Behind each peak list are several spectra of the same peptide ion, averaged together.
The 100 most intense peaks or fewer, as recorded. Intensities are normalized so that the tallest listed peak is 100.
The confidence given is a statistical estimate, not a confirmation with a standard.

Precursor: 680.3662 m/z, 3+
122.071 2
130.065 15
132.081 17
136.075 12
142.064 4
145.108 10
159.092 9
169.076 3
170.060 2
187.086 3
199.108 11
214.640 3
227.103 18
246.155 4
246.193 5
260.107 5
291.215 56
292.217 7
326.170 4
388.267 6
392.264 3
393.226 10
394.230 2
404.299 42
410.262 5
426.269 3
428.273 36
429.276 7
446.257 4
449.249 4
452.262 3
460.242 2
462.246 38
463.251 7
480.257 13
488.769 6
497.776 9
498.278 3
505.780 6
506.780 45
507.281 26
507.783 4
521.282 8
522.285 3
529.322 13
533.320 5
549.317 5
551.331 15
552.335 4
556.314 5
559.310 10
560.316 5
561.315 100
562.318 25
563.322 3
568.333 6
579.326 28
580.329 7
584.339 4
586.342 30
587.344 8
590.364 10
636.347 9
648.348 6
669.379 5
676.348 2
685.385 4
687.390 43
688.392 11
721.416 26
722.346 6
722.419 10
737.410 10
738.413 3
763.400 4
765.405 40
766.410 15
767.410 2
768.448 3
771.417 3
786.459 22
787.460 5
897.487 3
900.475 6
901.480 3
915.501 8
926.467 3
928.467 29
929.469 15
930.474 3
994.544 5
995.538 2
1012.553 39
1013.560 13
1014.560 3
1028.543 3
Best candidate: (itraq4)-TFSVWYVPEVTGTHK(itraq4) (confidence 99%)
Modifications: an iTRAQ 4-plex tag on the N-terminus and an iTRAQ 4-plex tag on K15
Monoisotopic mass: 2038.0767 Da
Intensity explained: 78%
Bonds covered: 14 of 14
Residues whose order the peaks leave open: none
Fragment assignments: 561.315 = b(4)-H2O+ | 291.215 = y(1)+ | 506.780 = y(8)++ | 687.390 = y(5)+ | 765.405 = b(5)+ | 1012.553 = y(8)+ | 462.246 = b(3)-H2O+ | 428.273 = y(2)+ | 586.342 = y(4)+ | 928.467 = b(6)+ | 579.326 = b(4)+ | 507.281 = y(8)++ iso1 | 562.318 = b(4)-H2O+ iso1 | 786.459 = y(6)+ | 227.103 = internal-PE | 766.410 = b(5)+ iso1 | 551.331 = a(4)+ | 929.469 = b(6)+ iso1 | 1013.560 = y(8)+ iso1 | 529.322 = y(3)+ | 480.257 = b(3)+ | 136.075 = immonium Y | 688.392 = y(5)+ iso1 | 199.108 = internal-PE-CO | 393.226 = b(2)+ | 145.108 = tag ion | 737.410 = a(5)+ | 497.776 = y(8)-H2O++ | 159.092 = immonium W | 915.501 = y(7)+ | 587.344 = y(4)+ iso1 | 429.276 = y(2)+ iso1 | 463.251 = b(3)-H2O+ iso1 | 580.329 = b(4)+ iso1 | 292.217 = y(1)+ iso1 | 568.333 = y(4)-H2O+ | 900.475 = a(6)+ | 556.314 = y(9)++ | 994.544 = y(8)-H2O+ | 410.262 = y(2)-H2O+ | 669.379 = y(5)-H2O+ | 787.460 = y(6)+ iso1 | 507.783 = y(8)++ iso2 | 552.335 = a(4)+ iso1 | 326.170 = internal-VPE | 449.249 = y(7)-H2O++ | 246.155 = b(1)+ | 563.322 = b(4)-H2O+ iso2 | 452.262 = a(3)+ | 498.278 = y(8)-H2O++ iso1 | 214.640 = y(2)++ | 901.480 = a(6)+ iso1 | 768.448 = y(6)-H2O+ | 930.474 = b(6)+ iso2 | 738.413 = a(5)+ iso1 | 1014.560 = y(8)+ iso2 | 771.417 = y(12)-H2O++ | 394.230 = b(2)+ iso1 | 767.410 = b(5)+ iso2 | 995.538 = y(8)-H2O+ iso1

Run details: The sample material stems from Plasmodium falciparum. Acquired with HCD fragmentation.